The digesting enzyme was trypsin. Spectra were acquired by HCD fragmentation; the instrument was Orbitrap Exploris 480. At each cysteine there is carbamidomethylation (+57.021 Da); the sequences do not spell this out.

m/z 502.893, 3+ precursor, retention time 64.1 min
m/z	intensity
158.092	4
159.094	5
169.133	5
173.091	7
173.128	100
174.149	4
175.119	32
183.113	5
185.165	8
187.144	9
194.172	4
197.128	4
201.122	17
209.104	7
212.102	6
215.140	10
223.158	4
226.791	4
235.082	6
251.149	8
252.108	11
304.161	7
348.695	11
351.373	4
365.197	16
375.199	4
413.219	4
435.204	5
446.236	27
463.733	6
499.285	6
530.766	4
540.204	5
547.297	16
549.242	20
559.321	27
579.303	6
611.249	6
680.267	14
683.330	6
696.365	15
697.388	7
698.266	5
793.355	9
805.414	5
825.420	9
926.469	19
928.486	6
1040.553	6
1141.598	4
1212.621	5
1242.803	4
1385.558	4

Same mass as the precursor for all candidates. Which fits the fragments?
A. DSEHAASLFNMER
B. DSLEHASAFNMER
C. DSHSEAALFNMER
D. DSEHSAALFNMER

Candidate A.

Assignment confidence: almost certain, 99%
Peak assignments: 175.119 y1+; 549.242 y4+; 680.267 b7-H2O+; 793.355 b8-H2O+; 304.161 y2+; 611.249 b6+; 540.204 b5+; 435.204 y3+; 698.266 b7+; 158.092 y1-NH3+
Another precursor seems to contribute: SLINHAGTATLTEHLAAER, 4+, precursor 502.02. Ions: 201.122 b2+; 375.199 y3+; 446.236 y4+; 559.321 y5+; 825.420 y7+; 926.469 y8+